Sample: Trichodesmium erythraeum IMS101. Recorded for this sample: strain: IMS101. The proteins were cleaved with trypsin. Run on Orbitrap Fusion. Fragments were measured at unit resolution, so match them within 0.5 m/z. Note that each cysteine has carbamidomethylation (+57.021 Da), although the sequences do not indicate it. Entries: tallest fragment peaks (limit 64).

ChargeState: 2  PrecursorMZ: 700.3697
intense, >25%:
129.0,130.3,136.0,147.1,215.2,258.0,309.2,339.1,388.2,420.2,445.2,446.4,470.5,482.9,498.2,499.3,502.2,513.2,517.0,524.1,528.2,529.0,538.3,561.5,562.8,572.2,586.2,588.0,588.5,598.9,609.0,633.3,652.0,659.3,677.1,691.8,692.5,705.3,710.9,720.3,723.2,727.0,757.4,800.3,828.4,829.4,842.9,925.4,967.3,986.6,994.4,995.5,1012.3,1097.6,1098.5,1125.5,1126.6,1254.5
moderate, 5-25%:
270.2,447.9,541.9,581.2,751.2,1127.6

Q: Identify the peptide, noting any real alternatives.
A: WRQDLEPSLQK
Chance of being right: 0.99

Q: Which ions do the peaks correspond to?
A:
ion	m/z
y1-H2O	129.0
y1	147.1
y3	388.2
y5	572.2
b4	586.2
b6	828.4
b6 iso1	829.4
b7	925.4
b8-H2O	994.4
b8-H2O iso1	995.5
b8	1012.3
b9	1125.5
b9 iso1	1126.6

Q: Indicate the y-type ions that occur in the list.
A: y1, y3 and y5.

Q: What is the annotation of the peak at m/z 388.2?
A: The identity of the m/z 388.2 peak is y3: the last 3 residues (LQK), charge 1+.

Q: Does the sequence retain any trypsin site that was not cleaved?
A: Missed sites: 1, after R2.